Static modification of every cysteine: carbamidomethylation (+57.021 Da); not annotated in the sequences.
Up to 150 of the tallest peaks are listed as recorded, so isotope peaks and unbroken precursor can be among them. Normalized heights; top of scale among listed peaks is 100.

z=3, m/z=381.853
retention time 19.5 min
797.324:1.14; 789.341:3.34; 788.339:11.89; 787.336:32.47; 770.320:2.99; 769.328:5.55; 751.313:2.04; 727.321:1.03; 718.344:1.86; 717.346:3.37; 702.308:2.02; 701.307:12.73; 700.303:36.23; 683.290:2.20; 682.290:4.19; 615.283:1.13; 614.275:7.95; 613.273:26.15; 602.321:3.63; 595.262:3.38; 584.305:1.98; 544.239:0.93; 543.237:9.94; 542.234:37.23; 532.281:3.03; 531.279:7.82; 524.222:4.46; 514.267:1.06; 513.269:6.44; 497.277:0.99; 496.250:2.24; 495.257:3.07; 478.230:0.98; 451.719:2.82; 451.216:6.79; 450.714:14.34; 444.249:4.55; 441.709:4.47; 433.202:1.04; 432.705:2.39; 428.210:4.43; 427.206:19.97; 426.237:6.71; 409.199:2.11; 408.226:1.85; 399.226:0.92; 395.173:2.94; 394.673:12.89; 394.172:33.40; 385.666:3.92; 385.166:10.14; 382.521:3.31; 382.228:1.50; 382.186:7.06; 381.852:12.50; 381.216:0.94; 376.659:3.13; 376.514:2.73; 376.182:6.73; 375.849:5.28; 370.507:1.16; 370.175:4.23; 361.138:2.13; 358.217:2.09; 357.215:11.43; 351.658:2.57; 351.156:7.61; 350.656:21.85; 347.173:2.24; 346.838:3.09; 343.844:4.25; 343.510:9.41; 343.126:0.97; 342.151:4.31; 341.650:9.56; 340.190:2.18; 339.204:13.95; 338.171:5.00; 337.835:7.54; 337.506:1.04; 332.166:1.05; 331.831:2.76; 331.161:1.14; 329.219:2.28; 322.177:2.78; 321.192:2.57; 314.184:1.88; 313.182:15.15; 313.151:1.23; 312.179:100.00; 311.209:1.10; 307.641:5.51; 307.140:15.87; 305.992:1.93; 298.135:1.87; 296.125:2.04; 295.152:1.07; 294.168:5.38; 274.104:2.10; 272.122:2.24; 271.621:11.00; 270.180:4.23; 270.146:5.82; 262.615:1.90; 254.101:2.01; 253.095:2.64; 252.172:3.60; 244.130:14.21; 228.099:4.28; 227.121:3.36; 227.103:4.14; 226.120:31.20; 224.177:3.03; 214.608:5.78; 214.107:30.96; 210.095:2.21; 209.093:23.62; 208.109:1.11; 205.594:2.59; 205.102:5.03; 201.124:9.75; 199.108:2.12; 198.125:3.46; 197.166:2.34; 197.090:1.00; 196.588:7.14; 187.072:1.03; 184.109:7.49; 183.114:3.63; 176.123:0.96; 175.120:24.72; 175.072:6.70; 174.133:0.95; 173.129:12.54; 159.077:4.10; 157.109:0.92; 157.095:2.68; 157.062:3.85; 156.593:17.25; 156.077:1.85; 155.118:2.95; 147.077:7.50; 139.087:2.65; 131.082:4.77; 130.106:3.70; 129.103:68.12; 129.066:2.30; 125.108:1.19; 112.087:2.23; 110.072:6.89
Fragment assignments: 312.179 y2, 542.234 y4, 700.303 y6, 394.172 y7 2+, 787.336 y7, 226.120 b2-H2O, 214.107 y3 2+, 613.273 y5, 175.120 y1, 350.656 y6 2+, 427.206 y3, 156.593 y2 2+, 307.140 y5 2+, 313.182 y2 13C, 450.714 y8 2+, 244.130 b2, 339.204 b3-H2O, 394.673 y7 2+ 13C, 701.307 y6 13C, 173.129 internal-LS-CO, 381.852 parent 3+, 788.339 y7 13C, 357.215 b3, 271.621 y4 2+, 385.166 y7-H2O 2+, 543.237 y4 13C, 201.124 internal-LS, 341.650 y6-H2O 2+, 343.510 y9 3+, 614.275 y5 13C, 531.279 b5, 351.156 y6 2+ 13C, 147.077 internal-SS-CO, 382.186 parent 3+ 13C, 110.072 Imm-H, 451.216 y8 2+ 13C, 376.182 parent-NH3 3+, 426.237 b4-H2O, 175.072 internal-SS, 513.269 b5-H2O, 214.608 y3 2+ 13C, 769.328 y7-H2O, 307.641 y5 2+ 13C, 294.168 y2-H2O, 375.849 parent-H2O 3+, 205.102 y3-H2O 2+, 131.082 internal-SA-CO, 444.249 b4, 441.709 y8-H2O 2+, 524.222 y4-H2O, 428.210 y3 13C, 342.151 y6-H2O 2+ 13C, 343.844 y9 3+ 13C, 682.290 y6-H2O, 227.103 b2-NH3, 159.077 internal-SA, 385.666 y7-H2O 2+ 13C, 157.062 internal-SS-H2O, 183.114 internal-LS-H2O, 602.321 b6, 595.262 y5-H2O, 717.346 b7, 227.121 b2-H2O 13C, 789.341 y7 13C2, 382.521 parent 3+ 13C2, 532.281 b5 13C, 395.173 y7 2+ 13C2, 451.719 y8 2+ 13C2, 376.514 parent-NH3 3+ 13C, 157.095 y2 2+ 13C, 253.095 internal-DH, 205.594 y3-NH3 2+, 351.658 y6 2+ 13C2, 329.219 a3, 272.122 y4 2+ 13C, 112.087 Imm-R-NH3, 683.290 y6-H2O 13C, 340.190 b3-NH3, 361.138 internal-SSAD, 409.199 y3-H2O, 274.104 internal-SAD, 358.217 b3 13C, 702.308 y6 13C2, 584.305 b6-H2O, 262.615 y4-H2O 2+, 314.184 y2 13C2, 298.135 y5-H2O 2+, 718.344 b7 13C, 615.283 y5 13C2, 295.152 y2-NH3, 187.072 internal-AD, 176.123 y1 13C, 174.133 internal-LS-CO 13C, 544.239 y4 13C2, 157.109 y1-H2O
Top candidate: DKLSSADDHR
Reliability: confident
Formula: C45H74N16O19; Calculated mass: 1142.5316 Da; Intensity explained: 79%; Backbone bonds with an ion: 9 of 9; Protein: Heat shock 70 kDa protein 13 (HSPA13, P48723); Residues: 331-340; Species: Homo sapiens; Measured neutral mass: 1142.537 Da; Order not fixed by the main ion series: none

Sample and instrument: Taxon: Homo sapiens. enzyme=trypsin. Fragmentation technique: HCD.